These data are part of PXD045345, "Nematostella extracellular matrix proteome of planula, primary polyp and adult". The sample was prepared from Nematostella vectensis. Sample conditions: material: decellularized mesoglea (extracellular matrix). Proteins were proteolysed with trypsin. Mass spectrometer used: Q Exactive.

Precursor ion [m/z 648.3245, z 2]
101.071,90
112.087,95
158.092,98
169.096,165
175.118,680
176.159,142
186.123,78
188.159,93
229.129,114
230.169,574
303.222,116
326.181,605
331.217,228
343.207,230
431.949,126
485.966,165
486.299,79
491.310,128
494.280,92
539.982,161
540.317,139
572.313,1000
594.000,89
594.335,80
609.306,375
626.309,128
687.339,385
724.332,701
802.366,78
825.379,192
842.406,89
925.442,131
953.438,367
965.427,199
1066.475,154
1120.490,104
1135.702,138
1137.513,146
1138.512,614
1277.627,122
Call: [TMT6plex]-TYDDTQPAR
How sure: 99%
Modified residues: a TMT 6/10/11-plex tag on the N-terminus
Precursor mass error: -0.9 ppm
Intensity explained: 70%
Bond coverage: 7 of 8
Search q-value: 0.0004
Residues the ladder does not order: P7-A8
Ions assigned:
- 101.07: Q immonium
- 112.09: R-NH3 immonium
- 158.09: y1-NH3
- 169.10: PA internal
- 175.12: y1
- 229.13: y2-NH3
- 230.17: intact tag
- 303.22: a1
- 326.18: y3-NH3
- 331.22: b1
- 343.21: y3
- 494.28: b2
- 572.31: y5
- 609.31: b3
- 687.34: y6
- 724.33: b4
- 802.37: y7
- 825.38: b5
- 925.44: a6
- 953.44: b6
- 965.43: y8